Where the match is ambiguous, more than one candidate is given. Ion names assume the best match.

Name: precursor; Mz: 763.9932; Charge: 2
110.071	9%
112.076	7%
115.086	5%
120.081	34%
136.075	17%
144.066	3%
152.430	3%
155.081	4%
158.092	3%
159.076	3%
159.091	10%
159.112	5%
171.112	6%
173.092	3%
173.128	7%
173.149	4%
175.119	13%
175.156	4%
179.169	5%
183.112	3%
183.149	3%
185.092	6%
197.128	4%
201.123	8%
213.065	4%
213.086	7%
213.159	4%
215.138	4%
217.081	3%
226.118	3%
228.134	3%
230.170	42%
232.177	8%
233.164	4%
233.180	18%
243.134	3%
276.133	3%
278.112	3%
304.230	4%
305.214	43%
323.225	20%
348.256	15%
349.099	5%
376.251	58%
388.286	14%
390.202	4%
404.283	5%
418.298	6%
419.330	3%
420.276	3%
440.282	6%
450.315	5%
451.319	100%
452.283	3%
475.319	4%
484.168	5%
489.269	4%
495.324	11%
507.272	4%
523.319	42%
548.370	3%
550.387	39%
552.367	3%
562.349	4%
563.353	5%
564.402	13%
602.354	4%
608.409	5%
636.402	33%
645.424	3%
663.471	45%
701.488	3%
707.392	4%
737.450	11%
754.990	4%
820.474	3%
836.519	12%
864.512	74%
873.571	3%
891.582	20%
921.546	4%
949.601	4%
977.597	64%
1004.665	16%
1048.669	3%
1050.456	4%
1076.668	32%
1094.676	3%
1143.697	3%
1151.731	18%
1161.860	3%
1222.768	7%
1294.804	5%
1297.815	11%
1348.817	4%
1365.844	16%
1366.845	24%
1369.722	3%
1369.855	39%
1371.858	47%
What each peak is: 120.081 (F immonium), 213.159 (int. VL), 215.138 (int. LE-CO), 243.134 (int. LE), 305.214 (intact tag), 348.256 (a1), 376.251 (b1), 390.202 (int. FLE), 451.319 (y1), 489.269 (int. FLEV), 495.324 (a2), 523.319 (b2), 550.387 (y2), 608.409 (a3), 636.402 (b3), 663.471 (y3), 754.990 (prec-H2O^2), 836.519 (a5), 864.512 (b5), 873.571 (y5-H2O), 891.582 (y5), 949.601 (a6), 977.597 (b6), 1004.665 (y6), 1048.669 (a7), 1076.668 (b7), 1151.731 (y7)
Putative IDs:
1. (+304.21)-AFLEVLVK(+304.21)	0.98
PTMs: a TMTpro tag on the N-terminus and a TMTpro tag on K8
Chemical formula: C61[13C]14H125N11[15N]4O17
Monoisotopic mass: 1525.9729 Da
Share of listed intensity explained: 56%
Backbone bonds with an ion: 6 of 7
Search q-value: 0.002
From protein: Collagen alpha-1(XII) chain (COL12A1, Q99715)
Location: 461-468
Species: Homo sapiens
Neutral mass: 1525.972 Da

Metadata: Species of origin: Homo sapiens. Digestion was done with trypsin. Fragmentation was carried out by HCD, with Orbitrap Exploris 480 as the instrument.